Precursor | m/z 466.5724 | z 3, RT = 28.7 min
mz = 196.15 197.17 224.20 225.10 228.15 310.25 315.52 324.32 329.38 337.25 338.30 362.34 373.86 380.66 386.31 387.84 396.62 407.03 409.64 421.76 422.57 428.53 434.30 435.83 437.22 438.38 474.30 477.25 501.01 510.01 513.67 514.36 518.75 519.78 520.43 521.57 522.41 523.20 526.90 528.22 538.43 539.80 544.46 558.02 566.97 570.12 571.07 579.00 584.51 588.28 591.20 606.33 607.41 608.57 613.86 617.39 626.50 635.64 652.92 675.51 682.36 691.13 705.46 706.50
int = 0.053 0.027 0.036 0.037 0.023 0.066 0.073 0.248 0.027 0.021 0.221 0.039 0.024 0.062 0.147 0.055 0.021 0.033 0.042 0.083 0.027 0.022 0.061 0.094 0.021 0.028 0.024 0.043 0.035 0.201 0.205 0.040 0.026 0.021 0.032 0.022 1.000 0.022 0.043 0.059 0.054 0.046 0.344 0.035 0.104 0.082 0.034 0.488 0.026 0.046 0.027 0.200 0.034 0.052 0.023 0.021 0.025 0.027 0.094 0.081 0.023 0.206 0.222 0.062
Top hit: QLINSHVEDNTK - 99%
Mods: none; Precursor mass error: +0.5 ppm; Bond coverage: 7 of 11; Observed mass: 1396.695 Da; Order taken from the database: Q1-L2, N4-S5, N10-K12
Interpreted peaks:
mz,ion
338.30,b6-H2O++ or b3-NH3
362.34,y3
386.31,y10+++
421.76,y7++
477.25,y4
510.01,b9-H2O++
522.41,y9++
566.97,b10-H2O++
579.00,y10++
606.33,y5
607.41,y5 iso1
705.46,y6
706.50,y6 iso1

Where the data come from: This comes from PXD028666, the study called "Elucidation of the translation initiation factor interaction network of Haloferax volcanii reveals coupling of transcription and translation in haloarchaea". The sample comes from Haloferax volcanii. The sample: material: cytoplasmic extract, nickel affinity eluate; extract: His6-tag co-affinity isolation, tryptic digest. The proteins were cleaved with trypsin. Data were collected with CID fragmentation on LTQ Orbitrap Velos. Fragment m/z values are accurate only to about 0.5.